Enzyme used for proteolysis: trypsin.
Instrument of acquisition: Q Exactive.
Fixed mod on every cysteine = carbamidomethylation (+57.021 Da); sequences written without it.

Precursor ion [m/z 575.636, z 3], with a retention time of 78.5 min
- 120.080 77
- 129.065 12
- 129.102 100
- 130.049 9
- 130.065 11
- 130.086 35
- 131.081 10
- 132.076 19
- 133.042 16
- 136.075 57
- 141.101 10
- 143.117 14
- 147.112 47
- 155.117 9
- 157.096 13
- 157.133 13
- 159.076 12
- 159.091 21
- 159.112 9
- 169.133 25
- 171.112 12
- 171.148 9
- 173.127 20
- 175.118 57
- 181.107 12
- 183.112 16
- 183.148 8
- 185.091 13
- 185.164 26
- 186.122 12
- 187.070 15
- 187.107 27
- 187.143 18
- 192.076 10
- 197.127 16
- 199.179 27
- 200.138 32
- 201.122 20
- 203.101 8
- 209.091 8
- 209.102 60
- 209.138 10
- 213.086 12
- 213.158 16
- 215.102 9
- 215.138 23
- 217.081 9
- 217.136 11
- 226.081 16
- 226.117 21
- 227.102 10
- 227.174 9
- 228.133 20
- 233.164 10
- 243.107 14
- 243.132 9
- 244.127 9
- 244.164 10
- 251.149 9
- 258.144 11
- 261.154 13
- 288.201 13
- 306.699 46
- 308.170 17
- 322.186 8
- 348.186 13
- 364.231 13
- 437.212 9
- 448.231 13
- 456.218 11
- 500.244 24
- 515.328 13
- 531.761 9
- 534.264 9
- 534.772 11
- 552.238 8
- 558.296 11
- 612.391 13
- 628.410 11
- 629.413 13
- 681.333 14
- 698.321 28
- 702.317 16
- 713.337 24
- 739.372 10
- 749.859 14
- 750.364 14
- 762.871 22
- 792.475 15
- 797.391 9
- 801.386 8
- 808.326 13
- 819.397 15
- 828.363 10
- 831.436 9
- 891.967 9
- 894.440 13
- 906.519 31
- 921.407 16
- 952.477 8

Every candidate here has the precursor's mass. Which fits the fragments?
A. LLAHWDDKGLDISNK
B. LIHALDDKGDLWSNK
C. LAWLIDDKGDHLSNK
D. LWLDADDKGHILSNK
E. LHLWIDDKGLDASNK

It is B, LIHALDDKGDLWSNK. Matched b and y ion counts: 6 for A, 11 for B, 4 for C, 4 for D and 8 for E.

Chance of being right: 0.99
Fragment matches:
- 129.10: y1-H2O
- 147.11: y1
- 130.09: y1-NH3
- 199.18: a2
- 500.24: y13+++
- 159.09: imm. W
- 819.40: y7
- 681.33: y12++
- 750.36: y13++ isotope
- 749.86: y13++
- 261.15: y2
- 364.23: b3
- 348.19: y3
- 131.08: y2++
- 534.26: y4
- 531.76: y9++
- 227.17: b2
- 244.13: y2-NH3
- 801.39: y7-H2O